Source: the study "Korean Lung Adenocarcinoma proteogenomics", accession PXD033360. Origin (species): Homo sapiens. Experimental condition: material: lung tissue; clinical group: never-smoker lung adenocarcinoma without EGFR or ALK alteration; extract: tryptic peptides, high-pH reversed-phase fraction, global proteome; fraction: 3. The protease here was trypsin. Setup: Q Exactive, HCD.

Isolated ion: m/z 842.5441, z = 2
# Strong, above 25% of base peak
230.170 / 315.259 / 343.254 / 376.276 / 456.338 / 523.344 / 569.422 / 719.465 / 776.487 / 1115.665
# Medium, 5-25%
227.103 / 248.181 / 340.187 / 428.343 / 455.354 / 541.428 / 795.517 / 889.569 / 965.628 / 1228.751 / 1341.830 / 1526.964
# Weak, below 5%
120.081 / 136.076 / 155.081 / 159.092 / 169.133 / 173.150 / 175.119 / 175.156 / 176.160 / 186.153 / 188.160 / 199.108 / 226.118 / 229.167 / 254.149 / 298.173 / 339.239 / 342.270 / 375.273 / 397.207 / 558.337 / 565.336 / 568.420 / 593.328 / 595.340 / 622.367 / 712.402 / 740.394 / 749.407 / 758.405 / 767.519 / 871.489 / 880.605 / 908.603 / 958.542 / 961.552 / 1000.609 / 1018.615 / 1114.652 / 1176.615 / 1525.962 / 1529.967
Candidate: [+229.1629]-LILPELGPVFK[+229.1629]
Confidence: firm
Modifications: a TMT 6/10/11-plex tag on the N-terminus and a TMT 6/10/11-plex tag on K11 | Chemical formula: C77[13C]8H140N14[15N]2O18 | Calculated monoisotopic mass: 1683.0741 Da | Explained intensity: 88% | Backbone bonds with an ion: 9 of 10 | Protein: SCY1-like protein 2 (SCYL2, Q6P3W7) | Protein positions: 408-418 | Species: Homo sapiens | Neutral mass: 1683.074 Da
Peak labels:
y(1)+ 376.276
y(2)+ 523.344
y(4)+ 719.465
y(5)+ 776.487
y(6)+ 889.569
y(7)+ 1018.615
y(8)+ 1115.665
y(8)++ 558.337
y(9)+ 1228.751
y(10)+ 1341.830
b(1)+ 343.254
b(2)+ 456.338
b(3)+ 569.422
b(5)+ 795.517
b(6)+ 908.603
b(7)+ 965.628
y(7)-H2O+ 1000.609
a(1)+ 315.259
a(2)+ 428.343
a(3)+ 541.428
a(5)+ 767.519
a(6)+ 880.605
internal-GP 155.081
internal-PE-CO 199.108
internal-PE 227.103
internal-GPV 254.149
internal-LPE 340.187
internal-PELG 397.207
internal-PELGPV 593.328
F immonium 120.081
tag ion 230.170